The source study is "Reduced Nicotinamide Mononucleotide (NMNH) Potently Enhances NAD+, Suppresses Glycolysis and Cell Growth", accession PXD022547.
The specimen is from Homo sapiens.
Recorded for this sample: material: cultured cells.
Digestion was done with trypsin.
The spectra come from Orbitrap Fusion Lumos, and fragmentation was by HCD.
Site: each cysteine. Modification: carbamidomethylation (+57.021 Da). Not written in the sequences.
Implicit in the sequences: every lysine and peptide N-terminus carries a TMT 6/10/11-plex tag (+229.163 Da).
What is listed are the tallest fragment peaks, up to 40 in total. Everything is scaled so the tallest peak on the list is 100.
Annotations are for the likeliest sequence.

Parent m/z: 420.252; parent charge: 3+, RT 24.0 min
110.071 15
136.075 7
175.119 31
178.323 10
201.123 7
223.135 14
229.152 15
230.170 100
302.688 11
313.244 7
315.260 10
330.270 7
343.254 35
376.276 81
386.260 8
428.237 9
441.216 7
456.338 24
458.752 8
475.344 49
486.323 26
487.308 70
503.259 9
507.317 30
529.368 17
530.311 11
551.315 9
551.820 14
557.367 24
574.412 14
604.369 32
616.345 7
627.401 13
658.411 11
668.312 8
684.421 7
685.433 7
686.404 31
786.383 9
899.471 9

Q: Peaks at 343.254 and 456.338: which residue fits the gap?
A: Taking the difference yields 113.084, in agreement with leucine or isoleucine (L/I), residue mass 113.084.

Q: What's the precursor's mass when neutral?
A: 1257.734 Da [(m/z − 1.00728) × 3].

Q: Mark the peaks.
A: y1 (175.12); y3^2 (223.14); y7^2 (458.75); b1 (343.25); b2 (456.34); y3-NH3 (428.24); y6-NH3 (786.38); y7-NH3 (899.47); a1 (315.26); intact tag (230.17)

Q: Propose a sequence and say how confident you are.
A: LLTQENRR (99%)